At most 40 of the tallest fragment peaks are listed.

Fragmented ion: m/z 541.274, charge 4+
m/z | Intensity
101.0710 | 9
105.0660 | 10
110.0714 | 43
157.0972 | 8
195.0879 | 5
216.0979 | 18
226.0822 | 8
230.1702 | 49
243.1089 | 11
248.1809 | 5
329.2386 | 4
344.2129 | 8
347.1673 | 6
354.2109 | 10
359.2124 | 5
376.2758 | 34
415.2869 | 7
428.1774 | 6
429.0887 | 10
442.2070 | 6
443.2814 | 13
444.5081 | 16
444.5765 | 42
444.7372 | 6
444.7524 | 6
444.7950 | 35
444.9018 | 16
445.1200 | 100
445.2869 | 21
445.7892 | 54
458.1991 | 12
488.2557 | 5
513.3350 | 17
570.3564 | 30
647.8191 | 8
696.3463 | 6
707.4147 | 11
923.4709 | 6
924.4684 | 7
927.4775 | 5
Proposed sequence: SQNQVTIPSQDQEHGHK(tmt)
Posterior probability: 99%
Could also be: -
Mods: a TMT 6/10/11-plex tag on K17 | Formula: C87[13C]4H145N28[15N]O32 | Cleavages seen: 8 of 16 | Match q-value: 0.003 | Protein's organism: Homo sapiens | Observed mass: 2161.067 Da
Marked peaks: 230.1702 [tag ion]; 110.0714 [imm(H)]; 376.2758 [y1]; 570.3564 [y3]; 216.0979 [b2]; 513.3350 [y2]; 458.1991 [b4]; 707.4147 [y4]; 354.2109 [y4 2+]; 101.0710 [imm(Q)]; 647.8191 [y9 2+]; 696.3463 [y10 2+]; 428.1774 [internal PSQD]

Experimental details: Organism of origin: Homo sapiens. Recorded for this sample: material: seminal plasma. The digesting enzyme was trypsin. Instrument = LTQ Orbitrap Velos; fragmentation = HCD.